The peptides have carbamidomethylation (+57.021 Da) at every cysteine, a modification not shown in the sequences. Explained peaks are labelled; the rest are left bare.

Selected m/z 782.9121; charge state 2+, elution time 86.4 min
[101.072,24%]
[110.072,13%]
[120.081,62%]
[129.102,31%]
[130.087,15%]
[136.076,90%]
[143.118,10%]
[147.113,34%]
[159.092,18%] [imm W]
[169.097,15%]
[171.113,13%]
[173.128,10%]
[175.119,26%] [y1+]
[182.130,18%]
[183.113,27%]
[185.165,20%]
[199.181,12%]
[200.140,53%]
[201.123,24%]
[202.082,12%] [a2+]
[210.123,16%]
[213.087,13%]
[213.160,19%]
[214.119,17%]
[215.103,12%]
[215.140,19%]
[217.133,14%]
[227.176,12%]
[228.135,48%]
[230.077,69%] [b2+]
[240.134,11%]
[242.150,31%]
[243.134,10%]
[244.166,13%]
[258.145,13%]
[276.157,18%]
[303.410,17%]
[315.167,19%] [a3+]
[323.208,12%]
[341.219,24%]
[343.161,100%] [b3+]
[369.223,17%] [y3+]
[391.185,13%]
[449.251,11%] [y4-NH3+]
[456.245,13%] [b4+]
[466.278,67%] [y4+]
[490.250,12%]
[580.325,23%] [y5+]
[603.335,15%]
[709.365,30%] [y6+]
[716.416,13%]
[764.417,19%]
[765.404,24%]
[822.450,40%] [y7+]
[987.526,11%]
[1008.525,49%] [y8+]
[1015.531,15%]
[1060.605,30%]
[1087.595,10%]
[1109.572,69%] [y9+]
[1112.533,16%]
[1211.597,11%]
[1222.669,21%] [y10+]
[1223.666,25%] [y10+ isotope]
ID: NDLLTWIENPPPR - 99%
Molecular formula: C71H109N19O21
Mass error: +3.3 ppm
Backbone bonds with an ion: 10 of 12
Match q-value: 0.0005
Organism: Mus musculus

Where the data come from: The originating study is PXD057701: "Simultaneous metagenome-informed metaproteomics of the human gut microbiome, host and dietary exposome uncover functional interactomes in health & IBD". The study covers Homo sapiens and Mus musculus. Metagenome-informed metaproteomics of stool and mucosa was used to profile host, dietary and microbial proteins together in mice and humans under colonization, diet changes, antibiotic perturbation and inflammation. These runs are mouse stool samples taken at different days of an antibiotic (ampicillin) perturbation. enzyme=trypsin. The peptide ions were fragmented by HCD.